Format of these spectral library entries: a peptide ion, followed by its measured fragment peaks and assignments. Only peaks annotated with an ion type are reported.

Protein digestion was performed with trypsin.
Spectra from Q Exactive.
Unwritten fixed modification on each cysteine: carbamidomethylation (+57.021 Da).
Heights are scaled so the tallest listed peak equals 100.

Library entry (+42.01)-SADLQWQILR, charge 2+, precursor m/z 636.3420
101.072 | 14% [immonium Q]
102.056 | 22% [a1]
130.050 | 27% [b1]
158.093 | 5% [y1-NH3]
159.077 | 5% [int(AD-CO)]
159.092 | 10% [immonium W]
175.119 | 78% [y1]
183.077 | 42% [b2-H2O]
187.072 | 43% [int(AD)]
201.087 | 16% [b2]
201.124 | 28% [int(DL-CO)]
229.119 | 6% [int(DL)]
242.150 | 14% [int(LQ)]
288.203 | 34% [y2]
298.104 | 12% [b3-H2O]
315.146 | 6% [int(QW)]
316.114 | 93% [b3]
401.203 | 9% [a4]
401.287 | 23% [y3]
429.198 | 17% [b4]
529.347 | 43% [y4]
715.426 | 100% [y5]
826.457 | 19% [y6-NH3]
843.485 | 59% [y6]
956.569 | 20% [y7]
1071.593 | 13% [y8]
Reliability: firm

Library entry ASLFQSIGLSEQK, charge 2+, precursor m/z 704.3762
101.072 | 23% [immonium Q]
120.081 | 100% [immonium F]
129.103 | 38% [y1-H2O]
147.113 | 31% [y1]
254.150 | 44% [b3-H2O]
258.145 | 20% [y2-NH3]
272.161 | 14% [b3]
491.247 | 22% [y4]
661.353 | 32% [y6]
774.438 | 12% [y7]
861.468 | 39% [y8]
989.525 | 16% [y9]
1136.596 | 19% [y10]
Reliability: firm

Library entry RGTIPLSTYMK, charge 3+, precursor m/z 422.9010
104.053 | 9% [immonium M]
129.102 | 29% [y1-H2O]
130.086 | 19% [y1-NH3]
136.076 | 40% [immonium Y]
147.113 | 31% [y1]
158.092 | 28% [b3 2+]
173.129 | 10% [int(LS-CO)]
183.149 | 17% [int(IP-CO)]
201.123 | 22% [int(LS)]
211.144 | 6% [int(IP)]
214.130 | 6% [b2]
278.153 | 18% [y2]
287.183 | 10% [a3]
315.177 | 29% [b3]
334.139 | 14% [int(STY-H2O)]
352.150 | 9% [int(STY)]
400.266 | 56% [a4]
428.261 | 100% [b4]
441.216 | 11% [y3]
542.263 | 6% [y4]
629.296 | 23% [y5]
742.379 | 7% [y6]
Reliability: firm

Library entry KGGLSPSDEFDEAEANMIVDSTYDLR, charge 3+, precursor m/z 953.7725
201.087 | 23% [int(EA)]
218.096 | 4% [int(NM-CO)]
245.077 | 13% [int(DE)]
246.091 | 11% [int(NM)]
288.203 | 75% [y2]
297.119 | 9% [int(EAN-H2O)]
300.119 | 9% [int(PSD)]
315.130 | 8% [int(EAN)]
316.114 | 10% [int(DEA)]
317.128 | 8% [int(ANM)]
356.229 | 13% [b4]
359.175 | 7% [int(NMI)]
403.229 | 4% [y3]
425.251 | 8% [b5-H2O]
429.161 | 4% [int(PSDE)]
443.262 | 30% [b5]
566.293 | 11% [y4]
667.342 | 8% [y5]
691.257 | 7% [int(PSDEFD)]
742.373 | 7% [b8]
754.373 | 40% [y6]
869.401 | 54% [y7]
889.878 | 4% [b17 2+]
890.381 | 7% [b17 2+ M+1]
950.454 | 8% [y8-H2O]
968.469 | 100% [y8]
1018.485 | 16% [b10]
1063.539 | 4% [y9-H2O]
1081.554 | 58% [y9]
1133.510 | 16% [b11]
1212.592 | 21% [y10]
1262.554 | 14% [b12]
1309.609 | 4% [y11-NH3]
1326.638 | 19% [y11]
1333.590 | 13% [b13]
1397.669 | 10% [y12]
1462.630 | 8% [b14]
Reliability: firm

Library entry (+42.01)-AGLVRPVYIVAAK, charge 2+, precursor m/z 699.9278
129.103 | 89% [y1-H2O]
130.087 | 49% [y1-NH3]
136.076 | 54% [immonium Y]
143.118 | 10% [int(GL-CO)]
147.113 | 100% [y1]
171.113 | 13% [int(GL)]
185.165 | 9% [int(LV-CO)]
200.139 | 16% [y2-H2O]
201.124 | 16% [y2-NH3]
213.160 | 9% [int(LV)]
218.150 | 69% [y2]
256.166 | 10% [a3]
284.160 | 21% [b3]
289.187 | 58% [y3]
383.230 | 10% [b4]
388.256 | 17% [y4]
539.330 | 14% [b5]
735.452 | 21% [b7]
898.515 | 72% [b8]
983.605 | 20% [a9]
1011.600 | 95% [b9]
1082.674 | 33% [a10]
1110.668 | 34% [b10]
1153.709 | 26% [a11]
1181.705 | 41% [b11]
1224.748 | 25% [a12]
1252.742 | 26% [b12]
Reliability: firm